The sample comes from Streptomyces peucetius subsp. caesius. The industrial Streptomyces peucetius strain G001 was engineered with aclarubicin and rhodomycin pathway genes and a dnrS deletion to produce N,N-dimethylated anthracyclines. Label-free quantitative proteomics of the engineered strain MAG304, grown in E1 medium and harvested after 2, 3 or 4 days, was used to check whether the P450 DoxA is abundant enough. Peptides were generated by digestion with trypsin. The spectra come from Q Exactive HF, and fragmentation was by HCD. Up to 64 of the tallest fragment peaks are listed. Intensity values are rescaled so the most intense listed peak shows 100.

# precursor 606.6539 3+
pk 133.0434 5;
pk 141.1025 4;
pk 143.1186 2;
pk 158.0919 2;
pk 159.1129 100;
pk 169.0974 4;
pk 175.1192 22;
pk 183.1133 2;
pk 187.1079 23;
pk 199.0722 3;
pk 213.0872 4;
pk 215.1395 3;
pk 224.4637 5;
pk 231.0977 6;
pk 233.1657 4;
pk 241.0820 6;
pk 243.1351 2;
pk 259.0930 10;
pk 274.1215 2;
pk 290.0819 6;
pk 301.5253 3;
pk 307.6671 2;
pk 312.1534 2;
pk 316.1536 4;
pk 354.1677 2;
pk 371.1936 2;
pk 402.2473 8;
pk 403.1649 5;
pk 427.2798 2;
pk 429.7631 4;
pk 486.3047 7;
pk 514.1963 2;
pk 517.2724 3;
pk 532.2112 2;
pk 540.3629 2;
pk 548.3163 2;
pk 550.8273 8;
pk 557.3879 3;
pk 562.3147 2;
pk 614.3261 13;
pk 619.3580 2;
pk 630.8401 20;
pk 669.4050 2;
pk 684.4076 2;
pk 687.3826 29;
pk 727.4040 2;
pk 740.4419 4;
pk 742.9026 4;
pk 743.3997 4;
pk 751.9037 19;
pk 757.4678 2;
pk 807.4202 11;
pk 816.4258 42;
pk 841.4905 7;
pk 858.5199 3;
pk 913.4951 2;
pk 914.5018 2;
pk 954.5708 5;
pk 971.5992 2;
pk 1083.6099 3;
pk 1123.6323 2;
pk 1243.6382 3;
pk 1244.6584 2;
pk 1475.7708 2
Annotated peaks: y1 at 175.1192 | y4 at 557.3879 | y6 at 757.4678 | y7 at 858.5199 | y7(2+) at 429.7631 | y8 at 971.5992 | y8(2+) at 486.3047 | y9(2+) at 550.8273 | y10(2+) at 630.8401 | y11(2+) at 687.3826 | y12(2+) at 751.9037 | y13(2+) at 816.4258 | b2 at 187.1079 | b3 at 316.1536 | y1-NH3 at 158.0919 | y3-NH3 at 427.2798 | y4-NH3 at 540.3629 | y5-NH3 at 669.4050 | y6-NH3 at 740.4419 | y7-NH3 at 841.4905 | y8-NH3 at 954.5708 | y9-NH3 at 1083.6099 | y10-NH3 at 1243.6382 | y12-H2O(2+) at 742.9026 | y13-H2O(2+) at 807.4202 | b2-H2O at 169.0974 | a2 at 159.1129 | internal-LT at 215.1395 | internal-EE-CO at 231.0977 | internal-EE-H2O at 241.0820 | internal-EL at 243.1351 | internal-EE at 259.0930 | internal-LC[Carbamidomethyl] at 274.1215 | internal-C[Carbamidomethyl]E at 290.0819 | internal-ELC[Carbamidomethyl] at 403.1649 | internal-EELC[Carbamidomethyl] at 532.2112 | Imm-C(cam) at 133.0434 | y12-H2O(2+) iso1 at 743.3997
Best hit: SVEELC[Carbamidomethyl]ELTAELLRR - high, 99%
PTMs: carbamidomethylation on C6 | Precursor mass error: +2.5 ppm | Cleavages seen: 10 of 14 | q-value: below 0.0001 | Precursor neutral mass: 1816.940 Da | Stretches of unproven order: S1-V2, A10-E11, L12-R14